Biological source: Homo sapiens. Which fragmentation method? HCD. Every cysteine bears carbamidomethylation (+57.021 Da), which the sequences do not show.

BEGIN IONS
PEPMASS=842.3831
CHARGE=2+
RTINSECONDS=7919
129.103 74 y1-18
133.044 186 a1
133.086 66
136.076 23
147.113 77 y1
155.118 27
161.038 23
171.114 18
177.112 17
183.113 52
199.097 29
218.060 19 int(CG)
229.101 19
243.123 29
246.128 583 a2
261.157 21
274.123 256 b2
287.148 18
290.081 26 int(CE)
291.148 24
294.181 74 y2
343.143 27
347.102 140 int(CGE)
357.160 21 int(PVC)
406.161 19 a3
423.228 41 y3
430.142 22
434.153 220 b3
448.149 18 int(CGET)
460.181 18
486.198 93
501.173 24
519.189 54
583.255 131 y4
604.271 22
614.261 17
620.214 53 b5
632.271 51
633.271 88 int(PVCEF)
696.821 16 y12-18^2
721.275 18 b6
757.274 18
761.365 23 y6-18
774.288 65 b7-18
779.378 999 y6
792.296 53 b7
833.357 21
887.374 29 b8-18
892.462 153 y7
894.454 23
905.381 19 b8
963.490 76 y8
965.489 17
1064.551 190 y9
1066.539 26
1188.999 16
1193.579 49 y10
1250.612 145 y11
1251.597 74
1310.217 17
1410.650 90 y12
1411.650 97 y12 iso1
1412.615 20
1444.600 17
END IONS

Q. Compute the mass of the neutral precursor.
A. The m/z less the proton mass (1.00728), all multiplied by 2, is 1682.752 Da.

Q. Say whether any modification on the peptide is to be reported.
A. Negative.

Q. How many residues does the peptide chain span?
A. 14 amino acid residues.

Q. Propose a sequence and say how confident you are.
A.
1. CLCGETAIPVCEFK (very strong)